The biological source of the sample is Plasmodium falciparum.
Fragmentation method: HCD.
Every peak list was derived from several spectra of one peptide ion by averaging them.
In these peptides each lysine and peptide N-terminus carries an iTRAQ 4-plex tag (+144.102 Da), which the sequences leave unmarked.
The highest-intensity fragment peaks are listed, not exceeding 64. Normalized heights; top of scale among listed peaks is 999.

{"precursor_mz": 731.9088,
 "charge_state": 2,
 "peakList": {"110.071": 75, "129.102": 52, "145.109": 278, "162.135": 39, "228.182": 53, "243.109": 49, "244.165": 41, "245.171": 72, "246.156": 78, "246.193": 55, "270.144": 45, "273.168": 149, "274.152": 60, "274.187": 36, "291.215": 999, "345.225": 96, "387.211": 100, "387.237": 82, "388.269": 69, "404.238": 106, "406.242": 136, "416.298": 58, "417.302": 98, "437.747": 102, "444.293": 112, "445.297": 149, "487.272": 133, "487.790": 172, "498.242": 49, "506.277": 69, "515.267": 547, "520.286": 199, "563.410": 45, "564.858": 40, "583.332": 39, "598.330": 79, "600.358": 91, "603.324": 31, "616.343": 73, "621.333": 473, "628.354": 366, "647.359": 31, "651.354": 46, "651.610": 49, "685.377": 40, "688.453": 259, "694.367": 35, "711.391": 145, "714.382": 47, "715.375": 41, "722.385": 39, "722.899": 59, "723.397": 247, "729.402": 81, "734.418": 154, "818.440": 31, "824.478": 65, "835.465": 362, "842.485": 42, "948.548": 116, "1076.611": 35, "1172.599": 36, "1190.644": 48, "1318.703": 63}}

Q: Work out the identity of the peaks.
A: y(1) 291.215; y(2) 406.242; y(3) 520.286; y(4) 621.333; y(5) 734.418; y(6) 835.465; y(7) 948.548; y(8) 1076.611; y(9) 1190.644; b(1) 273.168; b(2) 387.211; b(3) 515.267; b(4) 628.354; b(5) 729.402; b(6) 842.485; b(9) 1172.599; y(1)-NH3 274.187; y(4)-H2O 603.324; y(6)-NH3 818.440; b(3)-NH3 498.242; b(5)-H2O 711.391; b(6)-H2O 824.478; a(1) 245.171; a(3) 487.272; a(4) 600.358; precursor-H2O++ 722.899; precursor-NH3++ 723.397; NQ internal 243.109; tag ion 145.109

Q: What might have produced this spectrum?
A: QNQITITNDK, 99%

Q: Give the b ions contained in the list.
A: b1, b2, b3, b4, b5, b6 and b9.

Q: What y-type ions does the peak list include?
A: y1, y2, y3, y4, y5, y6, y7, y8 and y9.

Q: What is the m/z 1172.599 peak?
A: m/z 1172.599: b(9), the first 9 residues (QNQITITND), charge 1+.